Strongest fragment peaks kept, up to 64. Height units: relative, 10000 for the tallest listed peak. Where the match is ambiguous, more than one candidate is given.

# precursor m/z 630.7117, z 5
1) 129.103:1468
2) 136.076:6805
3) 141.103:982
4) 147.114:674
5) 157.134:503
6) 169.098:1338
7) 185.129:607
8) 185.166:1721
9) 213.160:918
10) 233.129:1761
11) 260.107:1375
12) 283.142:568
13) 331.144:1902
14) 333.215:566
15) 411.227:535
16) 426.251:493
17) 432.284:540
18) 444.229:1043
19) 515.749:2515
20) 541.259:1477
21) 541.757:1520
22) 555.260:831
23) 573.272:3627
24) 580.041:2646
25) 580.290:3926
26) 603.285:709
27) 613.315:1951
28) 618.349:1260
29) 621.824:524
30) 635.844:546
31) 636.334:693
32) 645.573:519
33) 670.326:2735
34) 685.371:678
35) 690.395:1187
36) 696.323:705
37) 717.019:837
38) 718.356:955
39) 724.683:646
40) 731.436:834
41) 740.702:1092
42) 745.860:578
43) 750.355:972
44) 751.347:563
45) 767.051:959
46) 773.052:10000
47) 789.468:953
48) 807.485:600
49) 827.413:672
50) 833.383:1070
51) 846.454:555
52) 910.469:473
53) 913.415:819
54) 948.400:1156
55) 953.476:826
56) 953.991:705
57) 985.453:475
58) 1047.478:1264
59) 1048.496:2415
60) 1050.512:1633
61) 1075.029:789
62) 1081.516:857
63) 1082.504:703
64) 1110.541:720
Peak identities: 773.052 -> b(21)³⁺, 136.076 -> immonium Y, 573.272 -> b(5), 670.326 -> b(6), 331.144 -> b(3), 185.166 -> int LV-CO, 1050.512 -> precursor³⁺, 129.103 -> y(1)-H2O, 260.107 -> b(2), 169.098 -> int PA, 1047.478 -> y(9), 948.400 -> y(8), 740.702 -> y(20)³⁺, 833.383 -> b(7), 444.229 -> b(4), 141.103 -> int PA-CO, 718.356 -> y(6), 213.160 -> int LV, 717.019 -> y(19)³⁺, 555.260 -> b(5)-H2O, 953.476 -> y(17)²⁺, 913.415 -> b(8)-NH3, 1075.029 -> y(19)²⁺, 1110.541 -> y(20)²⁺, 696.323 -> y(12)²⁺, 147.114 -> y(1), 827.413 -> y(22)³⁺, 185.129 -> int AL, 745.860 -> y(13)²⁺, 283.142 -> int PAN, 411.227 -> int ALEP, 157.134 -> int AL-CO, 426.251 -> y(4)
Suggested sequence: MQALEPYPANESSKLVSEKVDDYEHAAK - 0.99
Modified residues: none; Error: +6.3 ppm; Intensity explained: 60%; Bonds covered: 17 of 27; Species: Homo sapiens; Precursor neutral mass: 3148.522 Da

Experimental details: Biological source: Homo sapiens. The proteins underwent trypsin digestion. Fragmented using HCD.